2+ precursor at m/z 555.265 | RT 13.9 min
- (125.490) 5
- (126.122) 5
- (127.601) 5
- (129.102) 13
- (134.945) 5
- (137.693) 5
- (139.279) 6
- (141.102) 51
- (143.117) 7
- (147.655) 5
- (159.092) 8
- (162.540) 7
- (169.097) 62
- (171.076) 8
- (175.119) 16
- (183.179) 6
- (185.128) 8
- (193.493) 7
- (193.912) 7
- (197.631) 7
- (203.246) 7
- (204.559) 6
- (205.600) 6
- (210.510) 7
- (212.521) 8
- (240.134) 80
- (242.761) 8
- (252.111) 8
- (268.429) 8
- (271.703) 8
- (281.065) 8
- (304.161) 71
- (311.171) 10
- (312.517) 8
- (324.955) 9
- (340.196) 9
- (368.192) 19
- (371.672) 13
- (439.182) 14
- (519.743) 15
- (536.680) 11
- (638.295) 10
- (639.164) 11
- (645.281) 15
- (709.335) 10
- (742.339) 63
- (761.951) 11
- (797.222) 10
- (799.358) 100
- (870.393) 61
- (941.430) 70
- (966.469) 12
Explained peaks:
ion	m/z
y1	175.119
y2	304.161
y5	645.281
y6	742.339
y6^2	371.672
y7	799.358
y8	870.393
y9	941.430
y10^2	519.743
b2	169.097
b3	240.134
b4	311.171
b5	368.192
a2	141.102
a5	340.196
internal PPED	439.182
What it could be: {"APAAGPPEDER": "99%"}
PTMs: none; Calculated monoisotopic mass: 1108.5149 Da; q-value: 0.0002; Protein: TIGR00374 family protein (THSYN_28795, A0A2K8UG58); Protein positions: 334-344; Residues the ladder does not order: P7-D9

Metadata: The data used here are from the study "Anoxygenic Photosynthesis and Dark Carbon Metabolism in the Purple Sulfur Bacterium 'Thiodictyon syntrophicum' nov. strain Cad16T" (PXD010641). Organism: Candidatus Thiodictyon syntrophicum str. Cad16. Cell pellets lysed in sodium deoxycholate, sonicated, digested with iST kit; nanoLC C18 column, Q Exactive DDA, label-free quantification with MaxQuant. Conditions of this sample: strain: Cad16T; genome: GCA_002813775.1; material: cells from in situ dialysis bag culture; medium: autotrophic Pfennig's medium II; setting: Lake Cadagno chemocline, in situ. The protease used was trypsin. The mass spectrometer used was Q Exactive, with HCD as the fragmentation method.